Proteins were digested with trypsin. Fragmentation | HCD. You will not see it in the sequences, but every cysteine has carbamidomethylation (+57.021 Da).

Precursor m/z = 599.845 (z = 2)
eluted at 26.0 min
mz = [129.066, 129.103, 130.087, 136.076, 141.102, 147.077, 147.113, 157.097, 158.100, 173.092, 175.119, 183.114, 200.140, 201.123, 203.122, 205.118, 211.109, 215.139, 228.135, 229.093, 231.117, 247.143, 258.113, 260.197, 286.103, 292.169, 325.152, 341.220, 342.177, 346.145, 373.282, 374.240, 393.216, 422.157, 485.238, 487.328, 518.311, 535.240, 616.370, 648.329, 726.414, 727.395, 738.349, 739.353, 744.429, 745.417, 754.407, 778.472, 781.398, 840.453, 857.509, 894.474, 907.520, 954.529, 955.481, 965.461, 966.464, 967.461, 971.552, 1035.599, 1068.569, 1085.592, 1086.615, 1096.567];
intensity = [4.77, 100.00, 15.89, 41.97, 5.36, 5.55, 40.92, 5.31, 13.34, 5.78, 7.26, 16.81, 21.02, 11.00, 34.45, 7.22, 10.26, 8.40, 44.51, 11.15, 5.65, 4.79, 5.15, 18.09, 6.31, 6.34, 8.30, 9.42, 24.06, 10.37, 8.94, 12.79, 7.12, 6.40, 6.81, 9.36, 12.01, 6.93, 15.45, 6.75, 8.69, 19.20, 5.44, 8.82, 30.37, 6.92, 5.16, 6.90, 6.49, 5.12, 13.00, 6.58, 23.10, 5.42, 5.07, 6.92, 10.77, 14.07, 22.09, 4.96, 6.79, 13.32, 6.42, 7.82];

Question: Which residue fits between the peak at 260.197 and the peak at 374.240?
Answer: The match is asparagine (N): gap 114.043, residue mass 114.043.

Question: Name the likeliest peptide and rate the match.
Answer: INNIQELNIK (firm)

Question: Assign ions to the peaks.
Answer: 147.113 [y1 +K], 260.197 [y2 +I], 374.240 [y3 +N], 487.328 [y4 +L], 616.370 [y5 +E], 744.429 [y6 +Q], 857.509 [y7 +I], 971.552 [y8 +N], 1085.592 [y9 +N], 228.135 [b2 +IN], 342.177 [b3 +N], 129.103 [y1-H2O], 130.087 [y1-NH3], 726.414 [y6-H2O], 727.395 [y6-NH3], 954.529 [y8-NH3], 1068.569 [y9-NH3], 211.109 [b2-NH3], 325.152 [b3-NH3], 200.140 [a2], 341.220 [internal-LNI], 485.238 [internal-NIQE]

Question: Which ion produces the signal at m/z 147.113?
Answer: m/z 147.113, ion y1, the last residue (K), charge 1+.

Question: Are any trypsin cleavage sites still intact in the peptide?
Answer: There are none.

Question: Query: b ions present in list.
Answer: b2 and b3.

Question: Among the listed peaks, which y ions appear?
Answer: y1, y2, y3, y4, y5, y6, y7, y8 and y9.